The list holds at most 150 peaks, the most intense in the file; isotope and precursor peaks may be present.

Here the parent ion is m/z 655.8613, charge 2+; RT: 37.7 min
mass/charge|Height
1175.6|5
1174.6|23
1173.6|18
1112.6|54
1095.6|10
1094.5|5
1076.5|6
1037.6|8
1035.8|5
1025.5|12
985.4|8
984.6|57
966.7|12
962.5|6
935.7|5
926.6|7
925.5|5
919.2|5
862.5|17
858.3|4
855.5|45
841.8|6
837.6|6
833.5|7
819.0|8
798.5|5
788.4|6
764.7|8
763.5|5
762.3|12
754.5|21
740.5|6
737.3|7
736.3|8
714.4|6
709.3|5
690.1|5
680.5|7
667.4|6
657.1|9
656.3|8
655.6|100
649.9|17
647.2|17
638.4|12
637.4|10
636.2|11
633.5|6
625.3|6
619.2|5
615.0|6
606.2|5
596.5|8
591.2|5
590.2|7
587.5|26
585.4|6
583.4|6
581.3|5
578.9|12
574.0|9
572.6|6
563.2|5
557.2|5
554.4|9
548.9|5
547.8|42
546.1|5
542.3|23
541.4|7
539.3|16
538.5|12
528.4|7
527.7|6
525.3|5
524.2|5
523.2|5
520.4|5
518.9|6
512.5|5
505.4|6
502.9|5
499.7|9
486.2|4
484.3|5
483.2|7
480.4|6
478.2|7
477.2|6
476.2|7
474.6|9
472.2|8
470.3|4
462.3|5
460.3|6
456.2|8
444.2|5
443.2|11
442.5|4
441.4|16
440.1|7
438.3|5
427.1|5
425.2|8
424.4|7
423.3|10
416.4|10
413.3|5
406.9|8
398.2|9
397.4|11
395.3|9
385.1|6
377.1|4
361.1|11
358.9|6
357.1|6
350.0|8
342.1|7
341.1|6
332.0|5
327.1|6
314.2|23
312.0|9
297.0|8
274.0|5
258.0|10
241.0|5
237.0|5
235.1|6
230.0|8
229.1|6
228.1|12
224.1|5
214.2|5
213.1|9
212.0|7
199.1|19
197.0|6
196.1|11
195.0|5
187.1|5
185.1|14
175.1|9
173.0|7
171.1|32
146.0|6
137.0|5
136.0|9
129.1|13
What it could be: {"VVQETVLVEER[+10.0083]": "almost certain"}
Modified residues: a heavy SILAC label on R11
Intensity explained: 24%
Source protein: Band 4.1-like protein 3 (EPB41L3, Q9Y2J2)
Position in protein: 851-861
Taxon: Homo sapiens
Neutral mass: 1309.708 Da
Peak assignments:
  171.1 a2
  185.1 y1
  199.1 b2
  314.2 y2
  425.2 y3-H2O
  438.3 b4-H2O
  443.2 y3
  456.2 b4
  525.3 y4-NH3
  542.3 y4
  557.2 b5
  638.4 b6-H2O or y5-NH3
  754.5 y6
  855.5 y7
  984.6 y8
  985.4 y8 M+1
  1095.6 y9-NH3
  1112.6 y9

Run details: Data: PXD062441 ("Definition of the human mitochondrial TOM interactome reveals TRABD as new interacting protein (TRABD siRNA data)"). Organism(s): Homo sapiens. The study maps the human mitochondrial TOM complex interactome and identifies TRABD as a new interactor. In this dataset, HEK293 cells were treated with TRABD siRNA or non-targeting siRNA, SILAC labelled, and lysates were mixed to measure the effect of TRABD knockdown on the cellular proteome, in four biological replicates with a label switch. Conditions of this sample: strain: HEK293 Flp-In T-REx; material: whole cell lysate; medium: SILAC DMEM high glucose with 10% dialyzed FBS; time: 72 h after siRNA transfection; silac mix: TRABD siRNA versus non-targeting siRNA. Enzyme: trypsin. The spectra come from Orbitrap Ascend, and fragmentation was by HCD. Expect fragment mass errors of up to 0.5 m/z.